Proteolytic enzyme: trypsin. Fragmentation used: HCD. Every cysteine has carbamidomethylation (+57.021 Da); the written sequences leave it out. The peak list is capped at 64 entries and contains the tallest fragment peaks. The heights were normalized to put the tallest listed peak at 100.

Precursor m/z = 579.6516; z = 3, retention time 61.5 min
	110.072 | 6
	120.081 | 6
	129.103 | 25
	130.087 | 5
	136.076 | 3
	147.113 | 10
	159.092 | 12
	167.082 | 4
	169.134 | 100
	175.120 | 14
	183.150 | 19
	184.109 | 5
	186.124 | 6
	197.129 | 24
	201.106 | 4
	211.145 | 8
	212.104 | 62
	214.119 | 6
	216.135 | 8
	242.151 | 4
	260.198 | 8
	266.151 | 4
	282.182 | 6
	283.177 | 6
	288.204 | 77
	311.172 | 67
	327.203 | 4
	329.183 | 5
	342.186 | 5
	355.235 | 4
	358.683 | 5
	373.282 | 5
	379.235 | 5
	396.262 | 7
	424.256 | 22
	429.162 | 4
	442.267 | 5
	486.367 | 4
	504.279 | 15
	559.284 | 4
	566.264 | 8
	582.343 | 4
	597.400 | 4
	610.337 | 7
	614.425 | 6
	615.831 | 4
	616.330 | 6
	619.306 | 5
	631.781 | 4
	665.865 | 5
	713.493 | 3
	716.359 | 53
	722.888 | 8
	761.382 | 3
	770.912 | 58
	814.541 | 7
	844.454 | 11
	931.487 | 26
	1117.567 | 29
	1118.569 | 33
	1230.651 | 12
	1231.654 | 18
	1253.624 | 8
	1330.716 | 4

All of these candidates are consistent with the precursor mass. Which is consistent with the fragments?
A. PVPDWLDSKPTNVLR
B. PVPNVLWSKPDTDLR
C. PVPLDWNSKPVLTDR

B fits best. Matched ions (b and y): 4 for A, 14 for B and 4 for C.

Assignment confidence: very strong, 98%
Labelled peaks:
y1	175.120
y2	288.204
y4	504.279
y5	619.306
y6	716.359
y6++	358.683
y7	844.454
y8	931.487
y9	1117.567
y9++	559.284
y10	1230.651
y10++	615.831
y13++	770.912
b2	197.129
a2	169.134
PN-CO internal	184.109
NV-CO internal	186.124
PN internal	212.104
NV internal	214.119
SK internal	216.135
VPN internal	311.172
NVL internal	327.203
PNVL internal	424.256
PDTD internal	429.162
PNVLW internal	610.337
immonium W	159.092
y10++ iso1	616.330
y9 iso1	1118.569
y10 iso1	1231.654